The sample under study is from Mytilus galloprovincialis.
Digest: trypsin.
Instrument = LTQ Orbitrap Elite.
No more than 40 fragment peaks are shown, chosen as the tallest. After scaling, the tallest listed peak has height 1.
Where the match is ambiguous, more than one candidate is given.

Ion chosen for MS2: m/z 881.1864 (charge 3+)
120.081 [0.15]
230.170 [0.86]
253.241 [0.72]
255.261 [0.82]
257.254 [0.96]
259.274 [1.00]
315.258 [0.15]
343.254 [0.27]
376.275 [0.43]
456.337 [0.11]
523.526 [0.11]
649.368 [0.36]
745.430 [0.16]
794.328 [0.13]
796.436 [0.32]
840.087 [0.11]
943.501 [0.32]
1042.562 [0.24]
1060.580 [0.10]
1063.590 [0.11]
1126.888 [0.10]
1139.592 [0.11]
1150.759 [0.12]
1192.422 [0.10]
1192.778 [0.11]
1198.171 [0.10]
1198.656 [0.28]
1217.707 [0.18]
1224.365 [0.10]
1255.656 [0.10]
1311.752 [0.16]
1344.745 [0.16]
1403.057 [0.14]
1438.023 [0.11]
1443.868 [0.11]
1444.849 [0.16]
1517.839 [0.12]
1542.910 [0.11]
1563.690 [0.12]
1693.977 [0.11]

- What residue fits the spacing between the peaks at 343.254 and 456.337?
  The gap is 113.083, which matches leucine or isoleucine (L/I), residue mass 113.084.

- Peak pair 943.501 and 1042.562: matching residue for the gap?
  The residue mass of valine (V) is 99.068, which matches the gap of 99.061.

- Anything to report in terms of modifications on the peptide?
  Yes, the peptide bears a TMT 6/10/11-plex tag on the N-terminus, a TMT 6/10/11-plex tag on K6 and a TMT 6/10/11-plex tag on K18.

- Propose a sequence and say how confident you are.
  [TMT6plex]-IISSDK[TMT6plex]DLIGVVFFGTDK[TMT6plex]
Match confidence: firm

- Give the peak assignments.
  imm(F) 120.081 | whole tag 230.170 | a1 315.258 | b1 343.254 | y1 376.275 | b2 456.337 | y4 649.368 | b5 745.430 | y5 796.436 | y6 943.501 | y7 1042.562 | y9 1198.656 | b7 1217.707 | y10 1311.752 | b9 1443.868

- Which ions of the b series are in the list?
  b1, b2, b5, b7 and b9.

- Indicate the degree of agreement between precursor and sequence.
  The calculated m/z comes out at 881.1855, for an error of +1.0 ppm.

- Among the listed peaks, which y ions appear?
  y1, y4, y5, y6, y7, y9 and y10.

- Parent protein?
  DNA helicase (MGAL_10B081820, A0A8B6G8E2), residues 68 to 85.